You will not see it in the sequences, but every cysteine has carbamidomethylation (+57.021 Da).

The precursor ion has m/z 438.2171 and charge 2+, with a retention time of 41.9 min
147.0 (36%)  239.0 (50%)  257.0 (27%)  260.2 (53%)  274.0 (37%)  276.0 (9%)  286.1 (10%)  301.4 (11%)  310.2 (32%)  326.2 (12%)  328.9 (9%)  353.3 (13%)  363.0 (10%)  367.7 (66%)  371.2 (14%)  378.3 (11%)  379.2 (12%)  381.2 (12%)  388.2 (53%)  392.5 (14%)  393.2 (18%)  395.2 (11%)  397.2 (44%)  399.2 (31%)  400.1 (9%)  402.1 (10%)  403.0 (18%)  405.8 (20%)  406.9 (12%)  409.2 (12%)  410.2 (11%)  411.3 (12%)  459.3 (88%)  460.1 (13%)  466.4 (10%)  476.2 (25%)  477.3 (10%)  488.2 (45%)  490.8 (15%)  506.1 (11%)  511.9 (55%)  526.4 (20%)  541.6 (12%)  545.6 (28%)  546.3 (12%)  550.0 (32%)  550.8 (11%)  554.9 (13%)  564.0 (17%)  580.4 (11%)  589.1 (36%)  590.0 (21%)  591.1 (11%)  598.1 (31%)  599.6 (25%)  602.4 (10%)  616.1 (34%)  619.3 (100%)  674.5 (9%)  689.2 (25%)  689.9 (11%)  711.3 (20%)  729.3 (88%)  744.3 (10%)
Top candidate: [Formyl]-LDCAQLK
Confidence: high
Competing matches: none close
Chemical formula: C36H62N10O13S | Precursor mass error: -2.5 ppm | Intensity explained: 47% | Bonds covered: 6 of 6 | Neutral mass: 874.420 Da | Order not fixed by the main ion series: none
Peak annotations: 147.0: y1 +K; 260.2: y2 +L; 388.2: y3 +Q; 459.3: y4 +A; 619.3: y5 +C; 310.2: y5^2+; 367.7: y6^2+ +D; 257.0: b2 +[Formyl]-LD; 488.2: b4 +CA; 729.3: b6 +QL; 371.2: y3-17; 239.0: b2-18; 399.2: b3-18; 711.3: b6-18; 400.1: b3-18 M+1; 460.1: y4 M+1

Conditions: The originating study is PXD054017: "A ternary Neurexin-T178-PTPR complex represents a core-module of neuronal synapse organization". Species in the dataset: Mus musculus and Rattus norvegicus. Recorded for this sample: material: brain membrane fraction; treatment: affinity purification with anti-TAFA2; method: Orbitrap Elite, CID top10. Peptides were produced with trypsin as the protease. Ion dissociation was performed by CID. Fragment tolerance: 0.5 m/z.